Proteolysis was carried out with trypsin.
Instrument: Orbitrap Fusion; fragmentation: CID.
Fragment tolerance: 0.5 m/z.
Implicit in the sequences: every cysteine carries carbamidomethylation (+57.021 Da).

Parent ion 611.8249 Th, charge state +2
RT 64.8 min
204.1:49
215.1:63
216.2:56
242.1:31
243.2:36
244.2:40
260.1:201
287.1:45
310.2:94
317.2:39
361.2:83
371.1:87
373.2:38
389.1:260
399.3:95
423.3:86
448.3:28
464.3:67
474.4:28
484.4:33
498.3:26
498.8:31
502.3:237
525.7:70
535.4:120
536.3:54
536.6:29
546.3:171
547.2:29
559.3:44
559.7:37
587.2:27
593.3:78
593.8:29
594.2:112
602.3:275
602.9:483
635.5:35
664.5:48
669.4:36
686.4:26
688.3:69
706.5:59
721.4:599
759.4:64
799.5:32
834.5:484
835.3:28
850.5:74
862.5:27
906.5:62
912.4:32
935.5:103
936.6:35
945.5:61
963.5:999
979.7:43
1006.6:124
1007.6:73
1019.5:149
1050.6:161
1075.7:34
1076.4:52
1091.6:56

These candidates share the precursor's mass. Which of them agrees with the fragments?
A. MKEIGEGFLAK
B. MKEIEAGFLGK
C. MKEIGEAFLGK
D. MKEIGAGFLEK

C, peptide MKEIGEAFLGK.

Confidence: near certain
Annotation: {"y2": 204.1, "b2-H2O": 242.1, "b2-NH3": 243.2, "b2": 260.1, "y3": 317.2, "a3": 361.2, "b3-H2O": 371.1, "b3": 389.1, "y4": 464.3, "a4": 474.4, "b4-H2O": 484.4, "b4": 502.3, "y5": 535.4, "y5 isotope": 536.3, "y10++": 546.3, "b5": 559.3, "p-H2O++": 602.9, "y6": 664.5, "b6": 688.3, "y7": 721.4, "b7": 759.4, "y8": 834.5, "b8": 906.5, "y9-H2O": 945.5, "y9": 963.5, "b9": 1019.5, "y10": 1091.6}